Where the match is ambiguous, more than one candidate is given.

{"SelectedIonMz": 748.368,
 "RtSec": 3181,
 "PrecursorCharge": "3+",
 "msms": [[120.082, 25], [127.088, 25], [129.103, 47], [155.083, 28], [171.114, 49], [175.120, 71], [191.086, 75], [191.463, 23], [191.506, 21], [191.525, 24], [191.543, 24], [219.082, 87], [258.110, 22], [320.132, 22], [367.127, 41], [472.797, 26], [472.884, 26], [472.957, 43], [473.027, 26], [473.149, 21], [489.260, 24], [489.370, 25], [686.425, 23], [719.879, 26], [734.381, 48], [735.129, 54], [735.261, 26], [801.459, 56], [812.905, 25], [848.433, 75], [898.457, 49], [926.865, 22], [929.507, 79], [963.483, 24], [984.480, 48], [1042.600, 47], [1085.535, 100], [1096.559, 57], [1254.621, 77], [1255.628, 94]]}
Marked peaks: y1 +R 175.120; y10 1254.621; y12++ +AL 719.879; y14++ +AD 812.905; y15++ +A 848.433; b2 +M[+15.9949]A 219.082; b3 +T 320.132; b2-CH4SO 155.083; a2 191.086; int(AAD) 258.110; y10 isotope 1255.628
What it could be:
#1 M[+15.9949]ATEVAADALGEEW[+31.9898]KGYVVR 0.35
Neutral mass: 2242.082 Da

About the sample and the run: Taxon: Homo sapiens. Sample conditions: strain: HEK293T; material: cells; treatment: mitomycin C; dose: 100 ng/ml; time: 24 h; extract: tandem affinity purification (streptavidin and S-protein beads). The digestion used trypsin. Data were collected with HCD fragmentation on Q Exactive.